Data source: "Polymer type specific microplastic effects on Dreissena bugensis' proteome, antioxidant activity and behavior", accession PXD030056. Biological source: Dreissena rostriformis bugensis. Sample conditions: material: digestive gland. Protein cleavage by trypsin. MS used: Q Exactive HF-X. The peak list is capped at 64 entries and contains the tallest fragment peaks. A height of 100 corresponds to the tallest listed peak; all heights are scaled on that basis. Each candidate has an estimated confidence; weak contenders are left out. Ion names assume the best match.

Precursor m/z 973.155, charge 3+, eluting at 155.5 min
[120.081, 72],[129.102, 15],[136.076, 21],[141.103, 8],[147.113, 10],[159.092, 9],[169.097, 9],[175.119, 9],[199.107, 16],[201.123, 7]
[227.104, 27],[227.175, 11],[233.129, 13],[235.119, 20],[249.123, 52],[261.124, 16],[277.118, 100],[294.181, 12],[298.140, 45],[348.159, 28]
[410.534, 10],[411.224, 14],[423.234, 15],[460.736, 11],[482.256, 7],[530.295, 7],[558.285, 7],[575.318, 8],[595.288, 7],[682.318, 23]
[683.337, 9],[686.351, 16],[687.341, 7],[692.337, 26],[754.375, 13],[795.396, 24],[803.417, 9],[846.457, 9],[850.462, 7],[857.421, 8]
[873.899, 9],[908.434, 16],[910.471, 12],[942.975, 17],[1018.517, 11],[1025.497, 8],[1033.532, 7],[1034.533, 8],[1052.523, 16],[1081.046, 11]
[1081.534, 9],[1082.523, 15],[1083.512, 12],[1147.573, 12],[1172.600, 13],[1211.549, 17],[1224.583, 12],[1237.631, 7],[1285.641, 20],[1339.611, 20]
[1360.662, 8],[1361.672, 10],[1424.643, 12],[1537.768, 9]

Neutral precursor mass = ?
2916.443 Da, the result of (m/z minus 1.00728) times 3.

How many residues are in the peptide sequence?
Residues: 26.

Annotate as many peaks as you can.
277.118	b2
120.081	imm. F
249.123	a2
298.140	internal EAP
348.159	b3
227.104	internal PE
795.396	b14-H2O²⁺
1285.641	y23²⁺
235.119	internal PH
1211.549	y11
942.975	y17²⁺
199.107	internal PE-CO
686.351	internal PEALFQ
261.124	internal M[Oxidation]L
129.102	y1-H2O
1082.523	y10
411.224	internal PEAL
1172.600	y21²⁺
754.375	y6
294.181	y2
910.471	y8
1018.517	y10-CH4SO
227.175	internal LI
147.113	y1
683.337	y5
169.097	internal AP
1537.768	y14
1025.497	y9
141.103	internal AP-CO

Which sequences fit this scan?
FEAPEALFQPHLINVEGDGVAEM[Oxidation]LFK
P(correct): 0.99

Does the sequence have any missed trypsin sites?
None.

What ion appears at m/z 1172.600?
The signal at m/z 1172.600 is annotated y21²⁺: the last 21 residues (ALFQPHLINVEGDGVAEMLFK), charge 2+.

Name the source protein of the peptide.
Actin-related protein 2 (DPMN_071390, A0A9D3Z2V3, Dreissena polymorpha), residues 259 to 284.